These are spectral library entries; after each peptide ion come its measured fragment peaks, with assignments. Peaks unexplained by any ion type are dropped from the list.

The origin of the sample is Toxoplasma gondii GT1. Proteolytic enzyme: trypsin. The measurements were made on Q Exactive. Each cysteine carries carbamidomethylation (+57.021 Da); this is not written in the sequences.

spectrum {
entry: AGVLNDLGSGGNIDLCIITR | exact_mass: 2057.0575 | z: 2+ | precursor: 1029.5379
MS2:
(175.119, 0.142) y1
(197.127, 0.080) internal-IT-H2O
(200.139, 0.048) a3
(215.138, 0.057) internal-IT
(228.134, 0.292) b3
(230.077, 0.043) internal-ND
(276.167, 0.142) y2
(313.222, 0.059) a4
(341.218, 0.064) b4
(343.160, 0.203) internal-LND
(389.251, 0.183) y3
(438.232, 0.071) b5-NH3
(456.245, 0.044) internal-LNDL
(502.335, 0.073) y4
(552.276, 0.046) b6-H2O
(553.259, 0.122) b6-NH3
(570.286, 0.130) b6
(662.364, 0.194) y5
(666.342, 0.050) b7-NH3
(775.449, 0.323) y6
(890.477, 0.259) y7
(1003.552, 0.115) y8
(1117.611, 0.081) y9
(1174.623, 0.179) y10
(1231.642, 0.436) y11
(1318.675, 0.354) y12
(1357.698, 0.068) y13-H2O
(1358.672, 0.062) y13-NH3
(1375.698, 1.000) y13
(1488.785, 0.309) y14
(1603.816, 0.181) y15
(1700.827, 0.042) y16-NH3
(1717.852, 0.180) y16
}
Confidence: 99%

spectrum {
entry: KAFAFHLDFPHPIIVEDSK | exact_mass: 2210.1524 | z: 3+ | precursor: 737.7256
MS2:
(216.134, 0.173) y2-H2O
(234.144, 0.795) y2
(290.149, 0.145) internal-AFA
(324.227, 0.204) internal-PII
(349.170, 0.152) y3
(356.169, 0.157) internal-AFH
(418.242, 0.138) b4
(450.752, 0.138) y8^2
(519.283, 0.149) y9^2
(577.280, 0.197) y5
(656.331, 0.148) b11^2
(656.836, 0.151) b11^2 isotope
(667.359, 0.180) internal-PIIVED
(690.362, 0.339) y6
(702.365, 0.189) b6
(761.397, 0.176) b13^2
(900.500, 1.000) y8
(902.483, 0.182) a8
(930.480, 0.337) b8
(989.525, 0.281) b17^2
(1077.541, 0.269) b9
(1134.600, 0.200) y10
}
Confidence: 99%